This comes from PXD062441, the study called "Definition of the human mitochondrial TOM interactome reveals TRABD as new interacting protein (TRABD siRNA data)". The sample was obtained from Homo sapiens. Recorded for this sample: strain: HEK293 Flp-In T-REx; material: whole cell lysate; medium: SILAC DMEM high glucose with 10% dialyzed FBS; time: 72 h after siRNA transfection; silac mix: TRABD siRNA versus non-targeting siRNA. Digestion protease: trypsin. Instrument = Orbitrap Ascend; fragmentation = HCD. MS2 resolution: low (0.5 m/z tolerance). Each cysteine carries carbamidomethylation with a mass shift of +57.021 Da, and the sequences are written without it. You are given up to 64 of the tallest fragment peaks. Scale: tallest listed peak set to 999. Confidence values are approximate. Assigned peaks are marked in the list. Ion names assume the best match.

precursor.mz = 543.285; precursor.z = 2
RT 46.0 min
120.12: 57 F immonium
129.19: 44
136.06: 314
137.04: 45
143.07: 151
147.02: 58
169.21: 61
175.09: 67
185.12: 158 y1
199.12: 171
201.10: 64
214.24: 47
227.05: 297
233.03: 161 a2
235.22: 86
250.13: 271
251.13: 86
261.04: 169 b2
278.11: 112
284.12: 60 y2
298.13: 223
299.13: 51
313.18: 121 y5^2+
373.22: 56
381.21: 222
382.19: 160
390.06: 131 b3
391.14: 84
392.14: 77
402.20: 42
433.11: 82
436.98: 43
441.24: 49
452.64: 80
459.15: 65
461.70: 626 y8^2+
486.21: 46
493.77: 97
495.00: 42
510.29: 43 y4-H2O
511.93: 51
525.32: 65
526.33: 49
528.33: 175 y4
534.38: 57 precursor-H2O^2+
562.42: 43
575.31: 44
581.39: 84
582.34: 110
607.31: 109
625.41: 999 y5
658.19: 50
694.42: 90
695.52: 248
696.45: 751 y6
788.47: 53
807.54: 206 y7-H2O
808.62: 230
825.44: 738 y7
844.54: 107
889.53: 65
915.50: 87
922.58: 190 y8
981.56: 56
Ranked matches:
1. YPEAPPFVR(+10.01): 0.99
Modifications: a heavy SILAC label on R9
Protein: Ubiquitin-conjugating enzyme E2 variant 1 (UBE2V1, Q13404)
Position in protein: 75-83
Taxon: Homo sapiens